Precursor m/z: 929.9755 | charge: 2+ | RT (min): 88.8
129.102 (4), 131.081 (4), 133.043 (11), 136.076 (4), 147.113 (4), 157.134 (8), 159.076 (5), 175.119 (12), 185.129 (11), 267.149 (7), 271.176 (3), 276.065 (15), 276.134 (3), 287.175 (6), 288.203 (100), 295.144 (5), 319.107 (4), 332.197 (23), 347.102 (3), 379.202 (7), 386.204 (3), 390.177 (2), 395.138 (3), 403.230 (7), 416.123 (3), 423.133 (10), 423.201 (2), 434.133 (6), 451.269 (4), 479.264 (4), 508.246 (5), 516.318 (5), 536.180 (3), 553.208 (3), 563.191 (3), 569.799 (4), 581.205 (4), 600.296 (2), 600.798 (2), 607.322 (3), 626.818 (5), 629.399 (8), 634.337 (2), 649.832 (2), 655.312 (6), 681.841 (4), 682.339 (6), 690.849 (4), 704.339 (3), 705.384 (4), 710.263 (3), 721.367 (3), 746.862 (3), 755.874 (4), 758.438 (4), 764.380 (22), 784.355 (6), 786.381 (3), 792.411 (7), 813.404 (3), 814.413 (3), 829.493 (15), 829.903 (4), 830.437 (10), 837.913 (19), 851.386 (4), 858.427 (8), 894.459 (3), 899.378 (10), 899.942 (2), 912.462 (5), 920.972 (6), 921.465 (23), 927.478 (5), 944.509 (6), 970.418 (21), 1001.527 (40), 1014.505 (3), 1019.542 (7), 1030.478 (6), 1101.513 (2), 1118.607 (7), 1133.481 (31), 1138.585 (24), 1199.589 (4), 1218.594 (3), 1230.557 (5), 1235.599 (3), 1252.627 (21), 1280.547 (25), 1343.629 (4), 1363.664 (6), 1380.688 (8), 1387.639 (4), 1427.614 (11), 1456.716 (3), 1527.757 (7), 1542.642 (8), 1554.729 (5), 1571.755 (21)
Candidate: ALFFQNHGDAELLDLR
Assignment confidence: 0.99
Error: -0.5 ppm | Matched intensity: 62% | Cleavages seen: 15 of 15 | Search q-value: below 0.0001 | Observed mass: 1857.936 Da | Stretches of unproven order: none
Peaks accounted for: {"a2": 157.134, "y1": 175.119, "b2": 185.129, "int(FF-CO)": 267.149, "y2-NH3": 271.176, "int(FQ)": 276.134, "y2": 288.203, "int(FF)": 295.144, "b3": 332.197, "y3-NH3": 386.204, "int(FQN)": 390.177, "y3": 403.230, "int(FFQ)": 423.201, "a4": 451.269, "b4": 479.264, "y4": 516.318, "y10^2": 569.799, "b5": 607.322, "y11^2": 626.818, "y5": 629.399, "y12-H2O^2": 681.841, "y12-NH3^2": 682.339, "y12^2": 690.849, "b6-NH3": 704.339, "b6": 721.367, "y13-NH3^2": 755.874, "y6": 758.438, "y13^2": 764.380, "b14^2": 786.381, "a7": 830.437, "y14^2": 837.913, "b7": 858.427, "y15^2": 894.459, "precursor-H2O^2": 920.972, "precursor-NH3^2": 921.465, "y8-NH3": 927.478, "y8": 944.509, "y9": 1001.527, "b9": 1030.478, "b10": 1101.513, "y10": 1138.585, "b11": 1230.557, "y11-NH3": 1235.599, "y11": 1252.627, "b12": 1343.629, "y12-NH3": 1363.664, "y12": 1380.688, "b13": 1456.716, "y13": 1527.757, "b14-NH3": 1554.729, "b14": 1571.755}
Another precursor seems to contribute: SAC(cam)DFFYADEFETMK/2 at m/z 930.87, with y1 147.113, b2 159.076, b3 319.107, y3 379.202, b4 434.133, y4 508.246, b5 581.205, y5 655.312, y6 784.355, y7 899.378, y8 970.418, y9 1133.481, y10 1280.547, y11 1427.614, y12 1542.642

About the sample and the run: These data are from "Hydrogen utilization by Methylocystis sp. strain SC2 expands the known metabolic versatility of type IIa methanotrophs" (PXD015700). The sample was taken from Methylocystis hydrogenophila. Experimental condition: strain: SC2; material: cells. Cleaved with trypsin. Mass spectrometer: Q Exactive.